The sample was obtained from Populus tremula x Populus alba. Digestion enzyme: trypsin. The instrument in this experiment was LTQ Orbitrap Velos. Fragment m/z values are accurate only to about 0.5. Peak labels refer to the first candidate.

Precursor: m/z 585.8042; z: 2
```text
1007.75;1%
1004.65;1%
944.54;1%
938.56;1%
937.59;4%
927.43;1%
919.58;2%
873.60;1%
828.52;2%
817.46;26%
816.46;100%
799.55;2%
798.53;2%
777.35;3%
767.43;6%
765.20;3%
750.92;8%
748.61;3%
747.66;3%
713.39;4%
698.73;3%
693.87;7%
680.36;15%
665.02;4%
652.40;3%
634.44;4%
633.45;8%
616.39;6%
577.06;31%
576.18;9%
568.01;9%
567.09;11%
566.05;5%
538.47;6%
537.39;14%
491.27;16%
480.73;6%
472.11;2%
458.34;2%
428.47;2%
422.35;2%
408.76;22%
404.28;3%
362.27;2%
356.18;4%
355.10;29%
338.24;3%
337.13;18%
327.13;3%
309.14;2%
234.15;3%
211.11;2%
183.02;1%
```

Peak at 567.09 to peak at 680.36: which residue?
The match is leucine or isoleucine (L/I): gap 113.27, residue mass 113.08.

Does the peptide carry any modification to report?
Yes, the peptide bears cyclisation to pyroglutamate on the N-terminus.

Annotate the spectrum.
234.15 is y2 +SK, 404.28 is y4 +GL, 491.27 is y5 +S, 816.46 is y8 +PDI, 408.76 is y8(2+), 480.73 is y10(2+) +GS, 211.11 is b2 +[Gln->pyro-Glu]-QV, 355.10 is b4 +GS, 567.09 is b6 +PD, 680.36 is b7 +I, 767.43 is b8 +S, 937.59 is b10 +GL, 798.53 is y8-H2O, 337.13 is b4-H2O, 919.58 is b10-H2O, 327.13 is a4, 652.40 is a7, 577.06 is prec-H2O(2+), 356.18 is b4 M+1, 817.46 is y8 M+1, 938.56 is b10 M+1

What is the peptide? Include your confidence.
1. [Gln->pyro-Glu]-QVGSPDISGLSK, probability 99%